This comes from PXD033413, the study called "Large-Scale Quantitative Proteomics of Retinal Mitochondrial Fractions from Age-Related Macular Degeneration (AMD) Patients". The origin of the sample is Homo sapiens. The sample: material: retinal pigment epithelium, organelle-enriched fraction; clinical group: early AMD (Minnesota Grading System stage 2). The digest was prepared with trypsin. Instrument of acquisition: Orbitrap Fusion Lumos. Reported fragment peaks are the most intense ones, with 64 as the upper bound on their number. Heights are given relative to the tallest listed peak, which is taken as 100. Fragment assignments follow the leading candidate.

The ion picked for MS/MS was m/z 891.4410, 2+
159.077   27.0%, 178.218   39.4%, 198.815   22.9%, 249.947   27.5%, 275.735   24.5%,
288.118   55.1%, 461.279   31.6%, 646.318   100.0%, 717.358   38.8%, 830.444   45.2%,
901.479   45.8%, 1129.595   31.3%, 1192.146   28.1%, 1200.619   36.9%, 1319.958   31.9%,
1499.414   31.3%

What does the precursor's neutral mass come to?
Result 1780.867 Da; calc: (m/z − 1.00728) × 2.

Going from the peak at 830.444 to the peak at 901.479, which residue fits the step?
Gap of 71.035 observed, consistent with residue mass 71.037 for alanine (A).

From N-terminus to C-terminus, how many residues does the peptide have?
17 residues in total.

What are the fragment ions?
b(2) = 159.077, b(3) = 288.118, y(6) = 646.318, y(7) = 717.358, y(8) = 830.444, y(9) = 901.479, y(11) = 1129.595, y(12) = 1200.619

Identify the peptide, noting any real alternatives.
SAEFFADIALAPMEAAK [99%]

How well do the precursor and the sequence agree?
Calc. m/z 891.4426, error -1.8 ppm.